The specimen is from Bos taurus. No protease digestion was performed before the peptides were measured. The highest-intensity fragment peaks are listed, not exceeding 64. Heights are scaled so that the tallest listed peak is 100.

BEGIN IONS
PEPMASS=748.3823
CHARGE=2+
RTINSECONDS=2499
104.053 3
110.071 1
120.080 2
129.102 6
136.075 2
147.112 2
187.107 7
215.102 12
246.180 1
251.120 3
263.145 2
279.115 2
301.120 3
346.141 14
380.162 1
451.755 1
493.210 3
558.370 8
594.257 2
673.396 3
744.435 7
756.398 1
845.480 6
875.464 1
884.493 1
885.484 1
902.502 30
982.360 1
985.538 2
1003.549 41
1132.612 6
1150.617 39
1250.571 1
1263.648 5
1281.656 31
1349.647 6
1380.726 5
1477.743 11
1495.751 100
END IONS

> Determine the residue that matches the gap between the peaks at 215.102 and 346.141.
A difference of 131.039 is observed; it matches methionine (M), residue mass 131.040.

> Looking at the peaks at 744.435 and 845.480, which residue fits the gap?
The residue mass of threonine (T) is 101.048, which matches the gap of 101.045.

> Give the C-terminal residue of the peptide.
It is lysine (K).

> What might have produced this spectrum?
DVMFTGTADGRVVK [confident, 99%]

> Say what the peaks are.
{"imm. M": 104.053, "imm. F": 120.080, "y1-H2O": 129.102, "y1": 147.112, "a2": 187.107, "b2": 215.102, "y2": 246.180, "internal MF-CO": 251.120, "internal MF": 279.115, "b3": 346.141, "internal MFT": 380.162, "y9²⁺": 451.755, "b4": 493.210, "y5": 558.370, "b5": 594.257, "y6": 673.396, "y7": 744.435, "y8": 845.480, "y9-H2O": 884.493, "y9-NH3": 885.484, "y9": 902.502, "y10-H2O": 985.538, "y10": 1003.549, "y11-H2O": 1132.612, "y11": 1150.617, "b12": 1250.571, "y12-H2O": 1263.648, "y12": 1281.656, "b13": 1349.647, "y13": 1380.726, "precursor": 1495.751}

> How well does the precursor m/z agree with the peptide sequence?
Using the theoretical m/z of 748.3823, one obtains an error of 0.0 ppm.

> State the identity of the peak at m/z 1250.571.
The peak at m/z 1250.571 belongs to b12, i.e. the first 12 residues (DVMFTGTADGRV), charge 1+.

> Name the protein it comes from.
Adipocyte plasma membrane-associated protein (APMAP, Q3T0E5), residues 109 to 122.